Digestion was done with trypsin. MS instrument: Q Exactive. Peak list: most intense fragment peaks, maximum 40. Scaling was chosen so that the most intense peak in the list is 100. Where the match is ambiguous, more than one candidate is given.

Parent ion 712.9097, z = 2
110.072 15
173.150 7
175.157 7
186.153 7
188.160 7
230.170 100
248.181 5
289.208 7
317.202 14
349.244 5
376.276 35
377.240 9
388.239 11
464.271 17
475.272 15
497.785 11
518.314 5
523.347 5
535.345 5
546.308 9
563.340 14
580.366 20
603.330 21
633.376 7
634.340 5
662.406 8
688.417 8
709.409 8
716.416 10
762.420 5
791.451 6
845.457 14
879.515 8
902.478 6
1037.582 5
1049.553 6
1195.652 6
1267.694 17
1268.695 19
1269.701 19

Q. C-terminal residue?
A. Lysine, written K.

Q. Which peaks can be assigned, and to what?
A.
mz,ion
376.276,y1 +K(+229.16)
523.347,y2 +F
580.366,y3 +G
709.409,y4 +E
879.515,y6 +GL
1037.582,y8 +SA
317.202,b1 +(+229.16)-S
388.239,b2 +A
475.272,b3 +S
546.308,b4 +A
603.330,b5 +G
716.416,b6 +L
845.457,b7 +E
902.478,b8 +G
1049.553,b9 +F
563.340,y3-NH3
289.208,a1
518.314,a4
688.417,a6
230.170,intact tag

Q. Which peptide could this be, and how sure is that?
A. (+229.16)-SASAGLEGFK(+229.16)
Confidence: 0.99